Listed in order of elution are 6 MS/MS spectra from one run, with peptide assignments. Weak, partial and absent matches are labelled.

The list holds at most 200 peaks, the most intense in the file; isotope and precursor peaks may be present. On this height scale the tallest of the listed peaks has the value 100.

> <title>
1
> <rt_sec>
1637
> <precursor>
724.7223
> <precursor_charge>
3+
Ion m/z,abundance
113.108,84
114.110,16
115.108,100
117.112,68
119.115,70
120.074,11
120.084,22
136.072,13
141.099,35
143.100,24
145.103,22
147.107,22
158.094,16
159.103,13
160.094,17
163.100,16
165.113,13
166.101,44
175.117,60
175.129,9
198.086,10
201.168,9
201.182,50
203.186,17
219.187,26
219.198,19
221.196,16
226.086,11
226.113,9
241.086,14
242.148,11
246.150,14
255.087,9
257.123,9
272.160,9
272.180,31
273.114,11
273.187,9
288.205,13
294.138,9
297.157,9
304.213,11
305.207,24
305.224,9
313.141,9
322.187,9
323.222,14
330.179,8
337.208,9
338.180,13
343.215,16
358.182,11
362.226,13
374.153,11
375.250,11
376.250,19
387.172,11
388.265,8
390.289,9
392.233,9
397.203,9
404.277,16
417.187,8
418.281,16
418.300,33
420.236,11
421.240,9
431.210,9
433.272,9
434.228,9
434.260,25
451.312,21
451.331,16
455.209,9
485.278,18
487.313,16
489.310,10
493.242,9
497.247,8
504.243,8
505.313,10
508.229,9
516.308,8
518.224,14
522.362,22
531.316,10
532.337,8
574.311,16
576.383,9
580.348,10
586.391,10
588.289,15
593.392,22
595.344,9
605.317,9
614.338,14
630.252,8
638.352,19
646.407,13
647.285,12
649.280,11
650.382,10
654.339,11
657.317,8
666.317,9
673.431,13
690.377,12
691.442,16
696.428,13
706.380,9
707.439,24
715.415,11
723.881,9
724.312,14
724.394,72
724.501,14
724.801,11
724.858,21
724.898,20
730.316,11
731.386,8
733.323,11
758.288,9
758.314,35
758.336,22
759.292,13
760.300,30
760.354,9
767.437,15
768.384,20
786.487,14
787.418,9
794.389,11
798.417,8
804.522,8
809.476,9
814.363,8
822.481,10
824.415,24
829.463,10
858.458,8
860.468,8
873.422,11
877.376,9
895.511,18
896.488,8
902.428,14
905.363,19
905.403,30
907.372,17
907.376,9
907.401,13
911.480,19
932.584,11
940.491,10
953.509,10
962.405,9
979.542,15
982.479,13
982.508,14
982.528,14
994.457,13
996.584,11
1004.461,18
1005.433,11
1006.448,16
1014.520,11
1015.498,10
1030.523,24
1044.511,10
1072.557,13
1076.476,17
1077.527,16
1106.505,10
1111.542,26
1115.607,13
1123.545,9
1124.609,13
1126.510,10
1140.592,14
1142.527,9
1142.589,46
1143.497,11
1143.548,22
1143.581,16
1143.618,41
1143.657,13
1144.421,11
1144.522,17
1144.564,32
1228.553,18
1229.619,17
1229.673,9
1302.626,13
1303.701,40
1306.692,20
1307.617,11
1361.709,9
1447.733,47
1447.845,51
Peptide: [iTRAQ8plex]-ISVSLQEEASGGPQAAPAR (65%)
Matched peaks:
115.108,reporter
113.108,reporter
119.115,reporter
117.112,reporter
175.117,y1
418.300,b1
1111.542,y12
911.480,y10
485.278,y5
487.313,b2-H2O
158.094,y1-NH3
343.215,y3
114.110,reporter
691.442,b4
786.487,b5-H2O
982.508,y11
673.431,b4-H2O
932.584,b6
586.391,b3-H2O
804.522,b5

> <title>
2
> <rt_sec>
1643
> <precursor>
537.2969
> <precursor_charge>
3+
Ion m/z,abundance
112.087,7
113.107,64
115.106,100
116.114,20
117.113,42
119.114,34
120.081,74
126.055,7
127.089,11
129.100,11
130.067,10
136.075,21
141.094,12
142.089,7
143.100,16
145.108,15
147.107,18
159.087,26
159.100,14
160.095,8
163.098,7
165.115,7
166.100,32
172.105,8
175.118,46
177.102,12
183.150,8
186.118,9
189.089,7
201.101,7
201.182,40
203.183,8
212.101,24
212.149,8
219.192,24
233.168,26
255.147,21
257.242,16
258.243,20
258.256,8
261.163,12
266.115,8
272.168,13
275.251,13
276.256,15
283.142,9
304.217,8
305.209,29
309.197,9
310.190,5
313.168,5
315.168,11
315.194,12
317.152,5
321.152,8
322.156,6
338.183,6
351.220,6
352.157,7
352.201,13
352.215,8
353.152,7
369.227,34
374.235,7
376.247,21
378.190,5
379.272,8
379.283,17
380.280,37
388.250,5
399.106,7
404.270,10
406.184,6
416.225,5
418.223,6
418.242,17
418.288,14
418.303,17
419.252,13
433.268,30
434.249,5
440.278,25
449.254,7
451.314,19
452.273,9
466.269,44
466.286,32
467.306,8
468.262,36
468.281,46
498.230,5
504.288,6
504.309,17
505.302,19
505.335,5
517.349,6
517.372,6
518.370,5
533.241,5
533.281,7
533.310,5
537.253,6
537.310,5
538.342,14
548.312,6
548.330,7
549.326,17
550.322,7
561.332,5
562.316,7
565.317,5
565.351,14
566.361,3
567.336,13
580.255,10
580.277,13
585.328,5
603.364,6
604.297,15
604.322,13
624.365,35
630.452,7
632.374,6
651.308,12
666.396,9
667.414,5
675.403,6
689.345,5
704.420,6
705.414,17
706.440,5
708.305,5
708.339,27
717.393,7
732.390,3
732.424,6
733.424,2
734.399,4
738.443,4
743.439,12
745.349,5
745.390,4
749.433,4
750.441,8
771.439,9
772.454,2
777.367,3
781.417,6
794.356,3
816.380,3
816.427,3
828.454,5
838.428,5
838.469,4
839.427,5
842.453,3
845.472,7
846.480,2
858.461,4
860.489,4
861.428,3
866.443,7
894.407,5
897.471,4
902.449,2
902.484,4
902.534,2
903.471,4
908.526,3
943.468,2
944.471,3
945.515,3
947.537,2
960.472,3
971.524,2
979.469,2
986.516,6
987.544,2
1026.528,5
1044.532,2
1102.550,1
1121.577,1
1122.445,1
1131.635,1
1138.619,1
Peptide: not identified

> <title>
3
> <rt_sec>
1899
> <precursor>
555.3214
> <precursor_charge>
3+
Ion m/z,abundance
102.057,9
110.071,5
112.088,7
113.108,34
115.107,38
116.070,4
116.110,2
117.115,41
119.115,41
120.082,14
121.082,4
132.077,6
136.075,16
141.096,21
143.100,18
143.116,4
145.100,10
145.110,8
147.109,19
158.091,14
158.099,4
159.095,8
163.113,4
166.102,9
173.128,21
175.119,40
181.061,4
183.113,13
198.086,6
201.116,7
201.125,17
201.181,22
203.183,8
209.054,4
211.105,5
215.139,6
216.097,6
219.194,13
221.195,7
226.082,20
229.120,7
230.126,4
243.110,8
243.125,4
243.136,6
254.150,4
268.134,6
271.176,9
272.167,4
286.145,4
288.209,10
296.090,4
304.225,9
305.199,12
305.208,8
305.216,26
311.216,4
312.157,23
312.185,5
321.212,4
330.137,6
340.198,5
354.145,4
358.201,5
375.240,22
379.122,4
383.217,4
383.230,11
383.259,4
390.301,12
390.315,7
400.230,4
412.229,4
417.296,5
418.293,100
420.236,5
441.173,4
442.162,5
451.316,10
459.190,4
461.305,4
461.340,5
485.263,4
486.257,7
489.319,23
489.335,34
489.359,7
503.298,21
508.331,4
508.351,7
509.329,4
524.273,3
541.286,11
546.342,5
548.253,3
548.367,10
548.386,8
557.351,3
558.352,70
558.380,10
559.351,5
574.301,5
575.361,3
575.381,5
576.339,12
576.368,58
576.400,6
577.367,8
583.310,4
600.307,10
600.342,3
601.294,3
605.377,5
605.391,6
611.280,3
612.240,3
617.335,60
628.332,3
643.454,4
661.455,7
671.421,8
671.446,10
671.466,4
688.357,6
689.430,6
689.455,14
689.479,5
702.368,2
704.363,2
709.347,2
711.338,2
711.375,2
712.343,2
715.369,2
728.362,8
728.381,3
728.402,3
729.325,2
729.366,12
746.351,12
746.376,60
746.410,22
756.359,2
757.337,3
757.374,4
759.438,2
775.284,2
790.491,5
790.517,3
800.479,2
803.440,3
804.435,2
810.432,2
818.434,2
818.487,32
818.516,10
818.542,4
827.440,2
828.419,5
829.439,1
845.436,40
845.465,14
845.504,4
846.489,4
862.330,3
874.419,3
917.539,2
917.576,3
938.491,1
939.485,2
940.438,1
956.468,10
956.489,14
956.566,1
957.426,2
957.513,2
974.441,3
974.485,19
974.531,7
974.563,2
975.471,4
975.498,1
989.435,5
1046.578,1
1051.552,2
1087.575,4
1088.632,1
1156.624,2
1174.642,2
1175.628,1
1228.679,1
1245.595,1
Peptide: no reliable match

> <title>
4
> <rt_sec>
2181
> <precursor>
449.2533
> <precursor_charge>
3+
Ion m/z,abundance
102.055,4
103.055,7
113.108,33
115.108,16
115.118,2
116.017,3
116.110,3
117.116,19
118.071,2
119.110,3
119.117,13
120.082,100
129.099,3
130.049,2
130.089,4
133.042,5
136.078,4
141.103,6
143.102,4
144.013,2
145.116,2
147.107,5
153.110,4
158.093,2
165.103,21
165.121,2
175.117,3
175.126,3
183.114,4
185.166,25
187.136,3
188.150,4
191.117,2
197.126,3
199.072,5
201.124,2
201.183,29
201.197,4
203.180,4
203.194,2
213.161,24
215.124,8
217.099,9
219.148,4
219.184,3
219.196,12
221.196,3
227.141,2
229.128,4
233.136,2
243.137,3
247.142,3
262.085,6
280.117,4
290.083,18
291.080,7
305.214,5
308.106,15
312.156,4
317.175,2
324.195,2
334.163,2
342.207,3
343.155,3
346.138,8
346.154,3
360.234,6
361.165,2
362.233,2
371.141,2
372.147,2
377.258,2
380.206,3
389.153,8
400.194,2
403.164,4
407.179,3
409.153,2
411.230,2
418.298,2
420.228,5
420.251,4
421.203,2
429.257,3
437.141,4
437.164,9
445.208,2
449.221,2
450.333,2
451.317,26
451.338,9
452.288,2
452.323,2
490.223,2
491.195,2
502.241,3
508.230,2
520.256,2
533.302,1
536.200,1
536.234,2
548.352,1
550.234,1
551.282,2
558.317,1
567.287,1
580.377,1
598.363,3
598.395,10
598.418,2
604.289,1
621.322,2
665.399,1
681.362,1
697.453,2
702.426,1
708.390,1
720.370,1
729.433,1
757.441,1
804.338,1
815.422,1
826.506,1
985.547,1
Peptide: unidentified

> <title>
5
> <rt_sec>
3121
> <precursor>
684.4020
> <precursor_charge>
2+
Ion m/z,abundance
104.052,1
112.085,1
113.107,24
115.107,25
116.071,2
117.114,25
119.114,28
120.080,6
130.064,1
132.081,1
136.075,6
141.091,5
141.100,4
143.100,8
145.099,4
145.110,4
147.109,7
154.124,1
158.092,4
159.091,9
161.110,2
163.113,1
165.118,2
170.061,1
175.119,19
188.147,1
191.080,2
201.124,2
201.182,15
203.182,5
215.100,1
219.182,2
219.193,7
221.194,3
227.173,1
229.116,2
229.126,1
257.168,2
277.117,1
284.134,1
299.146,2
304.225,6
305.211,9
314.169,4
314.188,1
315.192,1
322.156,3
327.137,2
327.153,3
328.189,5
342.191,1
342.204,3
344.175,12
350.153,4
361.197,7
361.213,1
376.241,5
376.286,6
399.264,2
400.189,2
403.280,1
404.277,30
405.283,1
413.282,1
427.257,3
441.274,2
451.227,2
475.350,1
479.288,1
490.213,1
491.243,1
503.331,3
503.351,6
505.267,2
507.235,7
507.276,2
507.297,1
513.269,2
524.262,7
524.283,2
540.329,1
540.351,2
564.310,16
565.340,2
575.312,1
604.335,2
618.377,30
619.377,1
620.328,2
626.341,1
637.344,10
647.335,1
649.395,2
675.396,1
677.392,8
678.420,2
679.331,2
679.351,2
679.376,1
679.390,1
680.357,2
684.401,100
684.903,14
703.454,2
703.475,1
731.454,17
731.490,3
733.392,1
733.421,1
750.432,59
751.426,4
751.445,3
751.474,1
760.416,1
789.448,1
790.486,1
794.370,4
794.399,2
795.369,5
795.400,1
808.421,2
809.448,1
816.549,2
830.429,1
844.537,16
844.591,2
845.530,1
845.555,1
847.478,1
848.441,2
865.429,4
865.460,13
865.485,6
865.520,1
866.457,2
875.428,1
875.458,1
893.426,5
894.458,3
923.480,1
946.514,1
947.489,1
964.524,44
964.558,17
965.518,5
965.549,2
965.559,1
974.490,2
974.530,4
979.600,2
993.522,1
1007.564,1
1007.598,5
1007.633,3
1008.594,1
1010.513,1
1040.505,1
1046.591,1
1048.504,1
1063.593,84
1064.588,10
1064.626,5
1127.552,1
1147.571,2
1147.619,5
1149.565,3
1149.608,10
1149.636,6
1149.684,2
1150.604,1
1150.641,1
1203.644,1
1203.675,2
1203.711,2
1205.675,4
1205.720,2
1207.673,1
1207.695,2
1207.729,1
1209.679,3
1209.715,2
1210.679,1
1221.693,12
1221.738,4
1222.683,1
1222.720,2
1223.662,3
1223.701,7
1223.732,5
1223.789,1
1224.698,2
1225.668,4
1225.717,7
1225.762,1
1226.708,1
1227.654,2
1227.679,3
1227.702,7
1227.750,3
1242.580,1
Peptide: unidentified

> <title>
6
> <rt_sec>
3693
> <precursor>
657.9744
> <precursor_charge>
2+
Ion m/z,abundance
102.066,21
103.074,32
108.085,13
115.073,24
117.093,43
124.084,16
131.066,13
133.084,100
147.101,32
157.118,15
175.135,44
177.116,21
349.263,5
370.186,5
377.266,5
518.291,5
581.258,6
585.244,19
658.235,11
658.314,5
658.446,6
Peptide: not identified

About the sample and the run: The sample was obtained from Felis catus. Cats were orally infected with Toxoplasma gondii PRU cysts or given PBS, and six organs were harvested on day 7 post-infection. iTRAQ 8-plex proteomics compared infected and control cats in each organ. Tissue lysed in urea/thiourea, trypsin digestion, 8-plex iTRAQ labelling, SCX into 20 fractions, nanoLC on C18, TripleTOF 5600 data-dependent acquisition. Conditions of this sample: time: 7 days post-infection. Digest: trypsin. Spectra from TripleTOF 5600.